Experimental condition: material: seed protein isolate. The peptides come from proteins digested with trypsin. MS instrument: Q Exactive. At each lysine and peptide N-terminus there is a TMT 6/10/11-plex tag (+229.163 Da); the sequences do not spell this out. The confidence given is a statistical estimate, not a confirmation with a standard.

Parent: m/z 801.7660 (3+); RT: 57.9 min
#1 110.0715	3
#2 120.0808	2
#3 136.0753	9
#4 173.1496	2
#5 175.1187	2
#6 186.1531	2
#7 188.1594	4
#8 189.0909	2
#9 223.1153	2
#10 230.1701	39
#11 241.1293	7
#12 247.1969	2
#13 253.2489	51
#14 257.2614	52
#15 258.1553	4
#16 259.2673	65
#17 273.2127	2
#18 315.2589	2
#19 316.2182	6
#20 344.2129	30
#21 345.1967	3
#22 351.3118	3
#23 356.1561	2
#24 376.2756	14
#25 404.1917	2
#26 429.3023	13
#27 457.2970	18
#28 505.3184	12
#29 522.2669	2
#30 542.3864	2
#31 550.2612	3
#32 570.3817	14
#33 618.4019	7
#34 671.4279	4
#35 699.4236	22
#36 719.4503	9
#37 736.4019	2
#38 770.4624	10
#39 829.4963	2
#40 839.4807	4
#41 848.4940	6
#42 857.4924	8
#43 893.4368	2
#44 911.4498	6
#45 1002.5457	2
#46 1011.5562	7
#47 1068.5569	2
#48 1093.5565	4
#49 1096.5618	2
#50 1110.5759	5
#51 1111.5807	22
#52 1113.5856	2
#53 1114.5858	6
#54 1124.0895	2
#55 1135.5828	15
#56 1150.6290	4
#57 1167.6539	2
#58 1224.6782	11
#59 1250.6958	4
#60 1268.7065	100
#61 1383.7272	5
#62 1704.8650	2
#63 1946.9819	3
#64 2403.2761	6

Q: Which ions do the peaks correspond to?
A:
* 376.2756 = y1 +K
* 505.3184 = y2 +E
* 618.4019 = y3 +I
* 719.4503 = y4 +T
* 848.4940 = y5 +E
* 1011.5562 = y6 +Y
* 1167.6539 = y7 +R
* 1268.7065 = y8 +T
* 1383.7272 = y9 +N[+0.9840]
* 1704.8650 = y12 +ASY
* 1946.9819 = y14 +LE
* 344.2129 = b1 +N
* 457.2970 = b2 +I
* 570.3817 = b3 +L
* 699.4236 = b4 +E
* 770.4624 = b5 +A
* 857.4924 = b6 +S
* 1135.5828 = b8 +YN[+0.9840]
* 1150.6290 = y7-NH3
* 1250.6958 = y8-H2O
* 839.4807 = b6-H2O
* 1002.5457 = b7-H2O
* 316.2182 = a1
* 429.3023 = a2
* 542.3864 = a3
* 671.4279 = a4
* 829.4963 = a6
* 2403.2761 = p
* 258.1553 = TR internal
* 550.2612 = TRYE internal
* 136.0753 = imm Y
* 230.1701 = tag ion

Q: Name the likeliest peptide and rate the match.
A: NILEASYN[+0.9840]TRYETIEK [99%]

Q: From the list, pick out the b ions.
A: b1, b2, b3, b4, b5, b6 and b8.